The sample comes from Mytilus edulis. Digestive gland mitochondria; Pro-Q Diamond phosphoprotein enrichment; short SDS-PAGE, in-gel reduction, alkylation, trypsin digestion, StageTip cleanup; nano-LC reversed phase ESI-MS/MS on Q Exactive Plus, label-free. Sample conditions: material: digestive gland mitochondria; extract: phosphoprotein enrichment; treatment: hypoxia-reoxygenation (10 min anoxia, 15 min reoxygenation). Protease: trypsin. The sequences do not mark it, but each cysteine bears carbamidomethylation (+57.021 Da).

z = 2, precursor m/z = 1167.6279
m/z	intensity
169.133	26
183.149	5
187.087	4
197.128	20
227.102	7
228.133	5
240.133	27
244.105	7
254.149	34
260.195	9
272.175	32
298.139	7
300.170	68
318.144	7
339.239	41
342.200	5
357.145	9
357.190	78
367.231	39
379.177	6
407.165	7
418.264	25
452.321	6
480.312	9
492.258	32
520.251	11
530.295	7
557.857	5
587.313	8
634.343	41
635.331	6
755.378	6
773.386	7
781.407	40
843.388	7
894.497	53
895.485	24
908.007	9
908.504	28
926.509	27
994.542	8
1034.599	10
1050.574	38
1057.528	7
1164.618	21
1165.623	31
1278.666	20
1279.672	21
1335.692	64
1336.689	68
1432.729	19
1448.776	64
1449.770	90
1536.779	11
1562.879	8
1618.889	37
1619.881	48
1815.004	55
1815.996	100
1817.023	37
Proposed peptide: LWGYPVGILGNNGVLFSESALK - 0.99
Modifications: none | Precursor error: -0.3 ppm | Intensity explained: 75% | Backbone bonds with an ion: 15 of 21 | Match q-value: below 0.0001 | Precursor neutral mass: 2333.241 Da | Residues the ladder does not order: L1-W2, P5-V6, G13-V14, S17-E18, S19-A20, L21-K22
Interpreted peaks: 169.133 is PV-CO internal; 197.128 is PV internal; 244.105 is WG internal; 254.149 is PVG internal; 260.195 is y2; 272.175 is a2; 300.170 is b2; 318.144 is GYP internal; 357.190 is b3; 367.231 is PVGI internal; 418.264 is y4; 492.258 is a4; 520.251 is b4; 634.343 is y6; 755.378 is b7-H2O; 773.386 is b7; 781.407 is y7; 894.497 is y8; 908.007 is y18++; 1050.574 is y10; 1164.618 is y11; 1278.666 is y12; 1279.672 is y12 M+1; 1335.692 is y13; 1336.689 is y13 M+1; 1448.776 is y14; 1449.770 is y14 M+1; 1618.889 is y16; 1619.881 is y16 M+1; 1815.004 is y18; 1815.996 is y18 M+1